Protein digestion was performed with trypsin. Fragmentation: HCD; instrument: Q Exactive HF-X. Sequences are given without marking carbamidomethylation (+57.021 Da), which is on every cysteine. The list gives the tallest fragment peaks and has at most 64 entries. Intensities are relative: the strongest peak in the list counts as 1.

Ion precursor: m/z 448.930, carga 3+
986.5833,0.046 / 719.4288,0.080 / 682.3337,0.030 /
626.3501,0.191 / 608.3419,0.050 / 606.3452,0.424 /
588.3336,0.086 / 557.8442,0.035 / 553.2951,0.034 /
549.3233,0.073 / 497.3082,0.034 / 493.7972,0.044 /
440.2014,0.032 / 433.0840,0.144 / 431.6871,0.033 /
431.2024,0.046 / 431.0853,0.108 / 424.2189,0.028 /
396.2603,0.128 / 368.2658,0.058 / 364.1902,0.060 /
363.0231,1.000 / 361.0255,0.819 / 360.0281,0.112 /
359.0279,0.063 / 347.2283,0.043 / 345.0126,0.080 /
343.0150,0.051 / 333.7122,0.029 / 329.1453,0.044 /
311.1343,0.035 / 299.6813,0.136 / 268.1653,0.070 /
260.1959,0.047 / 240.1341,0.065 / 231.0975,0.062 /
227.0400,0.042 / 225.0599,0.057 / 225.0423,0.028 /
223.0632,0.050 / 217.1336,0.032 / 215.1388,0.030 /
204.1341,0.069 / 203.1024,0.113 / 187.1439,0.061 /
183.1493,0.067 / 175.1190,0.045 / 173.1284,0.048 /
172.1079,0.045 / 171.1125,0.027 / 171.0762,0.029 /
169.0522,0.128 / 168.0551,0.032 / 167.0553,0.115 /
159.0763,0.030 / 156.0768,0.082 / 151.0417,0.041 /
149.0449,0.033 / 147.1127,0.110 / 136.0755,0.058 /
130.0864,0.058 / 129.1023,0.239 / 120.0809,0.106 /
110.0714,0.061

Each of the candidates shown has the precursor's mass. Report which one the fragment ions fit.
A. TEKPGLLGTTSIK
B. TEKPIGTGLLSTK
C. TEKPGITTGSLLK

Answer: A

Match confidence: high, 99%
Peak assignments:
y1-18 129.1023
y1-17 130.0864
y1 147.1127
a2 203.1024
b2 231.0975
y2 260.1959
internal-PGL 268.1653
y3 347.2283
internal-KPGL 396.2603
y10^2+ 493.7972
y5 549.3233
y11^2+ 557.8442
y6-18 588.3336
y6 606.3452
b6-18 608.3419
b6 626.3501
y7 719.4288
y10 986.5833